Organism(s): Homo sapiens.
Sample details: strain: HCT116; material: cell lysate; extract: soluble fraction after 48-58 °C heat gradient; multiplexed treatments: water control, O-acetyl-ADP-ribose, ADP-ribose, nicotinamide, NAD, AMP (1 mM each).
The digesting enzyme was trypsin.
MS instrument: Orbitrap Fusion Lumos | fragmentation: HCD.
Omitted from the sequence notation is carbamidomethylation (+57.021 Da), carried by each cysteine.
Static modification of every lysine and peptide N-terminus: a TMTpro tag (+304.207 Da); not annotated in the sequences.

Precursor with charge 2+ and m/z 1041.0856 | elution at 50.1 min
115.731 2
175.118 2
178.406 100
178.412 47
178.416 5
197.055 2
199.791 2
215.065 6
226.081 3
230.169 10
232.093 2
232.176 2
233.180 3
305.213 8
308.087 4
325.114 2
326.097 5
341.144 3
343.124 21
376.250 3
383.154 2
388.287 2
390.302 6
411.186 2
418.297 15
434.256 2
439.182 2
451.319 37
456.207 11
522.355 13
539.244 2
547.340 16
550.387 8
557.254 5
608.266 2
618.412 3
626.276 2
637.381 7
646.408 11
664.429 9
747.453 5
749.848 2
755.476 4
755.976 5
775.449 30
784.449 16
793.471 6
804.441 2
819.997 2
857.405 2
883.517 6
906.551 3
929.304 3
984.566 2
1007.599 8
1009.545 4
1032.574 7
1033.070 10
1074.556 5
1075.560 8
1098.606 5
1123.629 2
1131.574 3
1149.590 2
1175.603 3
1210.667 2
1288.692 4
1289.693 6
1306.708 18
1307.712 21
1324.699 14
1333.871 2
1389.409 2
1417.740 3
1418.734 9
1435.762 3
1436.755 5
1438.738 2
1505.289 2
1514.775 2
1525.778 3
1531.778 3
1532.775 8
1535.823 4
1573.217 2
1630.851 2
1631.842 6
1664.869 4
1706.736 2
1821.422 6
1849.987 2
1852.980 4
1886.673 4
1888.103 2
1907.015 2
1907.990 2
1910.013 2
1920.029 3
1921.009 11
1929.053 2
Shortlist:
1. LEVEPSDTIENVK (99%)
Chemical formula: C79[13C]14H155N17[15N]4O31
Monoisotopic mass: 2080.1549 Da
Share of listed intensity explained: 37%
Bond coverage: 10 of 12
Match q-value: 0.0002
Termini: one end was not made by the enzyme
Residues whose order the peaks leave open: P5-D7
Fragment annotation:
ion	m/z
cleaved tag	305.21
a1	390.30
b1	418.30
y1	451.32
b2	547.34
y2	550.39
a3	618.41
b3	646.41
y3	664.43
a4	747.45
b4	775.45
y4	793.47
y5	906.55
y6	1007.60
p-NH3²⁺	1032.57
p-NH3²⁺ iso1	1033.07
b7	1074.56
b8	1175.60
b9	1288.69
y9-NH3	1289.69
y9	1306.71
y9 iso1	1307.71
b10	1417.74
y10-NH3	1418.73
y10	1435.76
b11	1531.78
b12	1630.85